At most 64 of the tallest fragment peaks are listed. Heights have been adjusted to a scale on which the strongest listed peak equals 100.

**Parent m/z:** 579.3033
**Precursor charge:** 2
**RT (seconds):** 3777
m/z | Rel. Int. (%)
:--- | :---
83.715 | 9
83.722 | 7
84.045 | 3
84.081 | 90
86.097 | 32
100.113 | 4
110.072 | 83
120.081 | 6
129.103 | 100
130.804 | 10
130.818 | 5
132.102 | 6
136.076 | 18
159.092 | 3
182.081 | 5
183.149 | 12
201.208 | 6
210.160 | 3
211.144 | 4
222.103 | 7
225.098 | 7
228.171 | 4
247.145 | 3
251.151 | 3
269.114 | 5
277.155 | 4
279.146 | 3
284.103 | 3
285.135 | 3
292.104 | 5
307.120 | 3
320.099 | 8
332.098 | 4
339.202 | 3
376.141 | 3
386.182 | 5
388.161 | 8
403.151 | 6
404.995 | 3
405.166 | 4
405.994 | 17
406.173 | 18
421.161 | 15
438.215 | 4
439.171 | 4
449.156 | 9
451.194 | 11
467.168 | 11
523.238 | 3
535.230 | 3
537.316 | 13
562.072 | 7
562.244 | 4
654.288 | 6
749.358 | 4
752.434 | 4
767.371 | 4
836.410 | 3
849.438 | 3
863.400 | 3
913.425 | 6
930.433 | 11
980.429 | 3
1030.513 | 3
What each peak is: 182.081 = y1 +Y; 269.114 = y2 +S; 406.173 = y3 +H; 654.288 = y5 +TF; 767.371 = y6 +I; 930.433 = y7 +Y; 228.171 = b2 +KV; 752.434 = b6; 388.161 = y3-H2O; 535.230 = y4-H2O; 749.358 = y6-H2O; 210.160 = b2-H2O; 211.144 = b2-NH3; 386.182 = int(TFH); 84.081 = imm. K-NH3; 86.097 = imm. L/I; 110.072 = imm. H; 120.081 = imm. F; 136.076 = imm. Y
Best candidate: KVYITFHSY
ID confidence: 0.99
Formula: C57H80N12O14
Theoretical neutral mass: 1156.5917 Da
Intensity explained: 47%
Cleavages seen: 6 of 8
From protein: Mast cell carboxypeptidase A (CPA3, P15088)
Organism: Homo sapiens

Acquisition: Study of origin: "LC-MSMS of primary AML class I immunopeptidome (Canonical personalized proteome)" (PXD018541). The biological source of the sample is Homo sapiens. Recorded for this sample: material: leukemic blasts; clinical group: acute myeloid leukemia; extract: MHC class I peptides. Note that the peptides were measured with no protease digestion. MS used: Q Exactive HF.